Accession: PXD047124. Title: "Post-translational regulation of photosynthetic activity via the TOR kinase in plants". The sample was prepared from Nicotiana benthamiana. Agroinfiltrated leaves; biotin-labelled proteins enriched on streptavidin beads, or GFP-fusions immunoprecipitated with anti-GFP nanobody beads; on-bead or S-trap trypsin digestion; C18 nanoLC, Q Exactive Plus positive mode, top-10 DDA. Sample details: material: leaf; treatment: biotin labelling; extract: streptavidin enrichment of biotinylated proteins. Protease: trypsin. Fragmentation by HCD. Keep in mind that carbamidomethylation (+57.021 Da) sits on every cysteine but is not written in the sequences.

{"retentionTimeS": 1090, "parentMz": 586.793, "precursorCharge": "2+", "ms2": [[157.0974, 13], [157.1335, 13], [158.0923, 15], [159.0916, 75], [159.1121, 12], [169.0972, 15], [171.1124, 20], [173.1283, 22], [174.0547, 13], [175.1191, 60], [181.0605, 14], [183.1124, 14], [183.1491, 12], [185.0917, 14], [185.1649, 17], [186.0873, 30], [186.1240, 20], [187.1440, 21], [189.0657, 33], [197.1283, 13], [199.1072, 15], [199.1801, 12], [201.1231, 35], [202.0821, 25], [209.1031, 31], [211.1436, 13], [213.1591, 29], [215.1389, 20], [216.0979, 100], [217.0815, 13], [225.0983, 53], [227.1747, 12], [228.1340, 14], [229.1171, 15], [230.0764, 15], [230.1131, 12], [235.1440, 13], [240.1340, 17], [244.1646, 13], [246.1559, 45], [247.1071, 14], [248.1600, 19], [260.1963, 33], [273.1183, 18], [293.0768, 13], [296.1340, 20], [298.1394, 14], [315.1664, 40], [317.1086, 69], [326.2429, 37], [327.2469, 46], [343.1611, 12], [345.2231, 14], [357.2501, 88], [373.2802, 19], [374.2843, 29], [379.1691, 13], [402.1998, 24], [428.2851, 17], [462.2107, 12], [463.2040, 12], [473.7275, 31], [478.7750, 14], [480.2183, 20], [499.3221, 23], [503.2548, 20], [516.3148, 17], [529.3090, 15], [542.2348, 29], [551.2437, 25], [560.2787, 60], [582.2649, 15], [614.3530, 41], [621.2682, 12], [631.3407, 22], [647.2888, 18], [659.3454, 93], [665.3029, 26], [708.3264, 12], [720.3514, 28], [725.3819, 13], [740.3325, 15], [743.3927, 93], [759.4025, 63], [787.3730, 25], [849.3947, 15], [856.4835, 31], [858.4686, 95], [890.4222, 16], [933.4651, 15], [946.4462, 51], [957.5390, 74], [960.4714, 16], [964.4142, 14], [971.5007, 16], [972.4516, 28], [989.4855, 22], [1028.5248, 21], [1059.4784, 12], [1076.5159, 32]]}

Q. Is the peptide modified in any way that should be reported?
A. None.

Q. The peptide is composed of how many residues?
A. Number of residues: 12.

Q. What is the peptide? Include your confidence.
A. SGGDIEDAAPLK
Confidence in the match: 0.99

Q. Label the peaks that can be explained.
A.
- y7, 743.3927
- y3, 357.2501
- b4, 317.1086
- y6, 614.3530
- y2, 260.1963
- y8, 856.4835
- b3, 202.0821
- y5, 499.3221
- y10, 1028.5248
- y4, 428.2851
- y9, 971.5007
- y7-H2O, 725.3819

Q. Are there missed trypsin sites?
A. It has none.

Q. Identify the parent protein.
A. Plastidic glucose transporter 4 (LOC107762067, A0A1S3X785, Nicotiana tabacum), residues 86 to 97.

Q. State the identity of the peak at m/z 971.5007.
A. The signal at m/z 971.5007 corresponds to y9, namely the last 9 residues (DIEDAAPLK), charge 1+.

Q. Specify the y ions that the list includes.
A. y2, y3, y4, y5, y6, y7, y8, y9 and y10.